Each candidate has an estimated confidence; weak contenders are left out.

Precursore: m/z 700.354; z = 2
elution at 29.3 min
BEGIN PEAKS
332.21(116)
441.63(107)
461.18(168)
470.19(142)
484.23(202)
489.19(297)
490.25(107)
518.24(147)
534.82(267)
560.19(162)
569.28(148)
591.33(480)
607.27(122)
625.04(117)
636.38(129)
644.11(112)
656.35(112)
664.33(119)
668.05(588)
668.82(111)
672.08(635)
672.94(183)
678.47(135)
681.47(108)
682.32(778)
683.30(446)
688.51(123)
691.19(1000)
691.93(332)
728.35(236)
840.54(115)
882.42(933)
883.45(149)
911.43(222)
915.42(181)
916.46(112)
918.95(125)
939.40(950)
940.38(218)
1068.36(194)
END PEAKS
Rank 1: AFLEGPGPAAGEQR
Assignment confidence: confident
Molecular formula: C61H94N18O20
Bond coverage: 7 of 13
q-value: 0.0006
Fragment assignments:
  332.21 b3+
  441.63 y9++
  461.18 b4+
  470.19 y10++
  489.19 y4+
  518.24 b5+
  534.82 y11++
  560.19 y5+
  591.33 y12++
  691.19 precursor-H2O++
  728.35 y7+
  882.42 y9+
  883.45 y9+ iso1
  911.43 b10+
  939.40 y10+
  940.38 y10+ iso1
  1068.36 y11+

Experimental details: MS/MS on Orbitrap Fusion ETD, fragmentation by CID. Fragment m/z values are accurate only to about 0.5. No biological sample was used; the peptides were synthesised.